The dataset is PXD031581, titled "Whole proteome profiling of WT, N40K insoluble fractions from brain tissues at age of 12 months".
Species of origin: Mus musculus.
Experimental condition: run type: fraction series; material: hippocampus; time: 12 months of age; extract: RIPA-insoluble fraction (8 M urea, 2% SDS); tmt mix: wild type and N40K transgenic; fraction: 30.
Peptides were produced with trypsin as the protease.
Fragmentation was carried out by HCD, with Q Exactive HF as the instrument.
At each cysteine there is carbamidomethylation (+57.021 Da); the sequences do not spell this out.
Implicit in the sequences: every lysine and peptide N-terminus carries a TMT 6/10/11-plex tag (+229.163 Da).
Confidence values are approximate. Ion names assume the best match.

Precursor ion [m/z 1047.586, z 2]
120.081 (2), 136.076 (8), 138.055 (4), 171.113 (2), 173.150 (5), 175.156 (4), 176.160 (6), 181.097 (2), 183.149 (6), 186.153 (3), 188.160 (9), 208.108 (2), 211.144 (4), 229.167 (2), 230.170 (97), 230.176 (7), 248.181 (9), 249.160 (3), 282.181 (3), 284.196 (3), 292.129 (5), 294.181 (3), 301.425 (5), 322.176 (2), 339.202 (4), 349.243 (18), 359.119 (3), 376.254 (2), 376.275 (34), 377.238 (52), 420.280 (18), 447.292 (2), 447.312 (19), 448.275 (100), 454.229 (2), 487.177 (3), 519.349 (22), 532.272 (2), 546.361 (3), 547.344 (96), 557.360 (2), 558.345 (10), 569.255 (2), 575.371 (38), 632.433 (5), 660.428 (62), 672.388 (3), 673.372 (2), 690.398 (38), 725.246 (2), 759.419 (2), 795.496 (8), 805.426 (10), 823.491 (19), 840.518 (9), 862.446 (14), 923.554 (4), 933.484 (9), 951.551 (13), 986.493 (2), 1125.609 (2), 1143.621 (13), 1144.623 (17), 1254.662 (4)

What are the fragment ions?
- 120.08: Imm-F
- 136.08: Imm-Y
- 171.11: int(AV)
- 183.15: int(PL-28)
- 211.14: int(PL)
- 230.17: tag ion
- 282.18: int(PLA)
- 284.20: int(AVL)
- 292.13: int(YQ)
- 339.20: int(QPL)
- 349.24: a1
- 359.12: int(N(+0.98)DQ)
- 376.28: y1
- 377.24: b1
- 420.28: a2
- 447.31: y2
- 448.28: b2
- 454.23: int(PLAGN(+0.98))
- 519.35: a3
- 547.34: b3
- 557.36: y3-18
- 558.35: y3-17
- 569.26: int(PLAGN(+0.98)D)
- 575.37: y3
- 632.43: a4
- 660.43: b4
- 672.39: y4-18
- 673.37: y4-17
- 690.40: y4
- 795.50: a5
- 805.43: y5
- 823.49: b5
- 862.45: y6
- 923.55: a6
- 933.48: y7
- 951.55: b6
- 1125.61: y9-18
- 1143.62: y9
- 1144.62: y9 M+1
- 1254.66: y10-17

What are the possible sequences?
* FAVLYQPLAGN(+0.98)DQAK (confidence 99%)

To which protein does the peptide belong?
Receptor-type tyrosine-protein phosphatase zeta (Ptprz1, B9EKR1), residues 346 to 360.